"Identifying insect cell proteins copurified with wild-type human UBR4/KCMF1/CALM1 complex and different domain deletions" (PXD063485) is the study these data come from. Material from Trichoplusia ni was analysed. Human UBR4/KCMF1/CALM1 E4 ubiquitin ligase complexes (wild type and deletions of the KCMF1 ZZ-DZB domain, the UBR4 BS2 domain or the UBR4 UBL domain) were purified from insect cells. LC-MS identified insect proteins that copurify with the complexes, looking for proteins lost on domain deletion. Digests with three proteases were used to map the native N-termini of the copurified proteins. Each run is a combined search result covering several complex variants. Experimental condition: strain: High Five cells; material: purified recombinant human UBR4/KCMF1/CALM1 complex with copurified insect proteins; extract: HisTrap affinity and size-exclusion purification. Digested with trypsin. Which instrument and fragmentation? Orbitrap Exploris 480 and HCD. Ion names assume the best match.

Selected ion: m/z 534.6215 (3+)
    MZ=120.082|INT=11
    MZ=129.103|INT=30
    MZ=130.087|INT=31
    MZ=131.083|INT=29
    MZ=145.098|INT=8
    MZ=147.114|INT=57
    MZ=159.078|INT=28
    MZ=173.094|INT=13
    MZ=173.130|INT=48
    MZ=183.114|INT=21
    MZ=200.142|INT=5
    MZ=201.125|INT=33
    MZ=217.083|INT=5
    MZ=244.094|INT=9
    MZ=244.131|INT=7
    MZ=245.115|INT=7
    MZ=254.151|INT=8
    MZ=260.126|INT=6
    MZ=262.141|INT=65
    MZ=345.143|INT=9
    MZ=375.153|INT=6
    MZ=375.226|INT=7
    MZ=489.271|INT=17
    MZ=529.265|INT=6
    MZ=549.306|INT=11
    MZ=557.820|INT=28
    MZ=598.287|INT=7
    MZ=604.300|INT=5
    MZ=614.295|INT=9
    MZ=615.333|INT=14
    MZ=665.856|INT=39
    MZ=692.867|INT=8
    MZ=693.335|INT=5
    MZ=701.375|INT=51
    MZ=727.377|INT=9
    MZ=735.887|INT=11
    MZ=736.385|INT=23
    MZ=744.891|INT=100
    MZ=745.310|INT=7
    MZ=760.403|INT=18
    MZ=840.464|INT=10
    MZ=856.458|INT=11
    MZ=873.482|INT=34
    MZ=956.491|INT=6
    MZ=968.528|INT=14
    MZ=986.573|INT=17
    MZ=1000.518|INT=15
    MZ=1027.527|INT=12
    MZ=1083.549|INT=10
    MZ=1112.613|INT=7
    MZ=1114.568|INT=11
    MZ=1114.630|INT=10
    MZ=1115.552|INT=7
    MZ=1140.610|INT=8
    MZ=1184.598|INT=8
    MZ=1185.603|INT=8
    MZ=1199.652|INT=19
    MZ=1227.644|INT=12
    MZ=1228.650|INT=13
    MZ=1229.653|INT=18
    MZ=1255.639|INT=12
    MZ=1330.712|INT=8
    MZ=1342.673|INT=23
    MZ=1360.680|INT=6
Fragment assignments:
147.114,y1 +K
262.141,y2 +D
375.226,y3 +I
489.271,y4 +N
604.300,y5 +D
760.403,y6 +R
873.482,y7 +L
986.573,y8 +L
1114.630,y9 +Q
557.820,y9^2
1229.653,y10 +D
615.333,y10^2
1330.712,y11 +T
665.856,y11^2
701.375,y12^2 +A
744.891,y13^2 +S
201.125,b2 +IS
1227.644,b11
129.103,y1-H2O
130.087,y1-NH3
244.131,y2-H2O
245.115,y2-NH3
856.458,y7-NH3
549.306,y9-NH3^2
692.867,y12-NH3^2
735.887,y13-H2O^2
736.385,y13-NH3^2
183.114,b2-H2O
254.151,b3-H2O
598.287,b6-H2O
173.130,a2
1199.652,a11
131.083,internal SA-CO
145.098,internal AT-CO
159.078,internal SA
173.094,internal AT
217.083,internal TD
244.094,internal DQ
260.126,internal SAT
345.143,internal TDQ
375.153,internal SATD
1228.650,b11 13C
Peptide call: ISATDQLLRDNIDK
How sure: high, 99%
Modifications: none
Molecular formula: C67H116N20O25
Precursor error: +0.4 ppm
Share of listed intensity explained: 81%
Bond coverage: 13 of 13
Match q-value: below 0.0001
Organism: Trichoplusia ni